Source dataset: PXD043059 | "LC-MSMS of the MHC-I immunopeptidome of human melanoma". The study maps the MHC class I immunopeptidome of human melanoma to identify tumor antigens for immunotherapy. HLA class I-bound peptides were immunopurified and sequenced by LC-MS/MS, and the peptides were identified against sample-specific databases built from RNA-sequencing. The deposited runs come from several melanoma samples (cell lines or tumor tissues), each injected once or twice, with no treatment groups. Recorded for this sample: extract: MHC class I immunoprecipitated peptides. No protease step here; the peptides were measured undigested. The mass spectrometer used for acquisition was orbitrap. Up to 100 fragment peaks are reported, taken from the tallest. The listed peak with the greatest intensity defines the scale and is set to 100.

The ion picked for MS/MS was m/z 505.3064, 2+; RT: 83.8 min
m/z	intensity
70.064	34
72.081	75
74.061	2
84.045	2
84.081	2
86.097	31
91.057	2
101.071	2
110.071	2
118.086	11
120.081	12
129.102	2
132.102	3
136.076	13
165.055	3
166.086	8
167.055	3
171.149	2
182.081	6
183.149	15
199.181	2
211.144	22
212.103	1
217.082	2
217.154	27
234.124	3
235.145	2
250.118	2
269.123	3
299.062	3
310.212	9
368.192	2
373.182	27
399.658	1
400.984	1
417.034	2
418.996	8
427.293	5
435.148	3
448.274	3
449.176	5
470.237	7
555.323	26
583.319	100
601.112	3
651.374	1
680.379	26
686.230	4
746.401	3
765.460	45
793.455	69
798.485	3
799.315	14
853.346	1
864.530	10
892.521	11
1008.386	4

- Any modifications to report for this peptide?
  The answer is no.

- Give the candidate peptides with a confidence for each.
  {"RTDPIPIVV": "99%"}

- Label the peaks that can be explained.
  70.064 = imm. P | 72.081 = imm. V | 74.061 = imm. T | 86.097 = imm. L/I | 118.086 = y1 | 183.149 = internal-PI-CO | 211.144 = internal-PI | 217.082 = internal-TD | 217.154 = y2 | 310.212 = internal-PIV | 373.182 = b3 | 427.293 = y4 | 470.237 = b4 | 555.323 = a5 | 583.319 = b5 | 680.379 = b6 | 765.460 = a7 | 793.455 = b7 | 864.530 = a8 | 892.521 = b8

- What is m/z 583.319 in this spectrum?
  The m/z 583.319 peak is b5, meaning the first 5 residues (RTDPI), charge 1+.

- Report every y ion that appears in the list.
  y1, y2 and y4.

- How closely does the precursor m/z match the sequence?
  Theory gives m/z 505.3057; the error is then +1.5 ppm.